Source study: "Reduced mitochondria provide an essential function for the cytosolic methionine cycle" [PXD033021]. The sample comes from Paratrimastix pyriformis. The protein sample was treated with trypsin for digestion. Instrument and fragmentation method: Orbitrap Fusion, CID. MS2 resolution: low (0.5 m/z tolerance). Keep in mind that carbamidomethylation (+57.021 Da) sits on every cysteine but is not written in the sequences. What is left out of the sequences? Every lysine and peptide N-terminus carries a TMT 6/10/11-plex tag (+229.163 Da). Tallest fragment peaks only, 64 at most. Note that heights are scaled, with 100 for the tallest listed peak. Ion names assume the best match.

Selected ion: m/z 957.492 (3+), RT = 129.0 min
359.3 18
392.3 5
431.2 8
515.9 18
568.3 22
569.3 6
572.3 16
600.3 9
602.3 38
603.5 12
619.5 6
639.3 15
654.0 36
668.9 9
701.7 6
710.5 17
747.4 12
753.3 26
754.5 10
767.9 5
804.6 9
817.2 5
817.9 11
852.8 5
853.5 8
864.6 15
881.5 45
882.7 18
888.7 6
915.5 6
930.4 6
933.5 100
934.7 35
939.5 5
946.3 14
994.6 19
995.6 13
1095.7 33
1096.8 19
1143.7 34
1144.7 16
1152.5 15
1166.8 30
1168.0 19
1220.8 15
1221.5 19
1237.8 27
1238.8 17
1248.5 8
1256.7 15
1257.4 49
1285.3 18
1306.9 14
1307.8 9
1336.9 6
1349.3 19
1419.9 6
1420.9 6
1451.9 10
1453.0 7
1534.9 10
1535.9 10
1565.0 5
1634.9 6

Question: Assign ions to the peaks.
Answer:
m/z 431.2: y3
m/z 568.3: y4
m/z 639.3: y5
m/z 753.3: y6
m/z 881.5: y7
m/z 994.6: y8
m/z 1095.7: y9
m/z 1166.8: y10
m/z 1237.8: y11
m/z 619.5: y11++
m/z 1336.9: y12
m/z 668.9: y12++
m/z 1451.9: y13
m/z 1565.0: y14
m/z 864.6: y15++
m/z 1256.7: y23++
m/z 359.3: b1
m/z 600.3: b4
m/z 747.4: b5
m/z 933.5: b7
m/z 515.9: b8++
m/z 1143.7: b9
m/z 1306.9: b10
m/z 654.0: b10++
m/z 1419.9: b11
m/z 710.5: b11++
m/z 1534.9: b12
m/z 767.9: b12++
m/z 817.9: b13++
m/z 888.7: b15++
m/z 1152.5: b20++
m/z 1220.8: b21++
m/z 915.5: b7-H2O
m/z 572.3: b9++ or a4
m/z 569.3: y4 13C
m/z 754.5: y6 13C
m/z 1096.8: y9 13C
m/z 1144.7: b9 13C
m/z 1238.8: y11 13C
m/z 1307.8: b10 13C
m/z 1420.9: b11 13C
m/z 1453.0: y13 13C
m/z 1535.9: b12 13C

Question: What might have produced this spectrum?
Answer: EPGSFGEPLYLDVAATIQNAHQQR (0.99)